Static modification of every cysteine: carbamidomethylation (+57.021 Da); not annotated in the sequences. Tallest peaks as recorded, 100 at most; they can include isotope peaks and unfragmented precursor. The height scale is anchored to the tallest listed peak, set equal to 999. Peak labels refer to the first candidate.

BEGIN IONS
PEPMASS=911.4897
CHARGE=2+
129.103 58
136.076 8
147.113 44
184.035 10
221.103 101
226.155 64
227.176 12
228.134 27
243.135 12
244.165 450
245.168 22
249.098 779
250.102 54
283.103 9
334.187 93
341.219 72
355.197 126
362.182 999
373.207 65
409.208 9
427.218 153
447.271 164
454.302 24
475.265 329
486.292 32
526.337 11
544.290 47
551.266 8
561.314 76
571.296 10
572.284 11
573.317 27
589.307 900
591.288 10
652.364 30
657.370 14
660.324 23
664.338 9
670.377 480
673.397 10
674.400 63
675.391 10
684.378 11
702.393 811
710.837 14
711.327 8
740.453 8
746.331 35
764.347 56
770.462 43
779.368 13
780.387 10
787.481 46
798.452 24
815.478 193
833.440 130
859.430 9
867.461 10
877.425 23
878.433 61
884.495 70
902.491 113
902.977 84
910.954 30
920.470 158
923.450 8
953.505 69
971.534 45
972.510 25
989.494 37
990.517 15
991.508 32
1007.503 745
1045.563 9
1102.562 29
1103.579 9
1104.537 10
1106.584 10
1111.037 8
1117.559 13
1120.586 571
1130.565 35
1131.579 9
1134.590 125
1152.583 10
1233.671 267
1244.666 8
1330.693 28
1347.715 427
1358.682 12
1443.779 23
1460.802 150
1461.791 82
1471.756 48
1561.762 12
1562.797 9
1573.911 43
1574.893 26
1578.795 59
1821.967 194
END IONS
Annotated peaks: 129.103: y1-H2O+, 136.076: imm(Y), 147.113: y1+, 221.103: a2+, 226.155: y2-H2O+, 227.176: int. LL, 228.134: int. LN, 243.135: int. LE, 244.165: y2+, 245.168: y2+ M+1, 249.098: b2+, 250.102: b2+ M+1, 334.187: a3+, 341.219: int. LLN, 355.197: y3-H2O+, 362.182: b3+, 373.207: y3+, 427.218: int. PSLE, 447.271: a4+, 454.302: int. LLNL, 475.265: b4+, 486.292: y4+, 561.314: a5+, 571.296: b5-H2O+, 572.284: b5-NH3+, 589.307: b5+, 652.364: y6-H2O+, 670.377: y6+, 674.400: a6+, 684.378: b6-H2O+, 702.393: b6+, 787.481: a7+, 798.452: b7-NH3+, 815.478: b7+, 833.440: y7+, 884.495: b8-H2O+, 902.491: precursor-H2O++, 902.977: precursor-NH3++, 920.470: y8+, 971.534: b9-H2O+, 972.510: b9-NH3+, 989.494: y9-H2O+, 1007.503: y9+, 1120.586: y10+, 1134.590: b10-H2O+, 1233.671: y11+, 1330.693: y12-NH3+, 1347.715: y12+, 1443.779: y13-NH3+, 1460.802: y13+, 1821.967: precursor+
Sequence: [Gln->pyro-Glu]-QHLLNLISSYPSLEPK - near certain, 99%
Elemental formula: C84H132N20O25
Mass error: -1.3 ppm
Explained intensity: 90%
Bond coverage: 13 of 15
Observed mass: 1820.965 Da
Residues whose order the peaks leave open: Q1-H2, P11-S12

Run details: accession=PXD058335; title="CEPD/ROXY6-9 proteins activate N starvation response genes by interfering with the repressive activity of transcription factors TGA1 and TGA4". Sample from Arabidopsis thaliana. The digesting enzyme was trypsin. The data come from Q Exactive HF. Processing: isotope clusters collapsed and converted to charge 1; other peaks left as measured.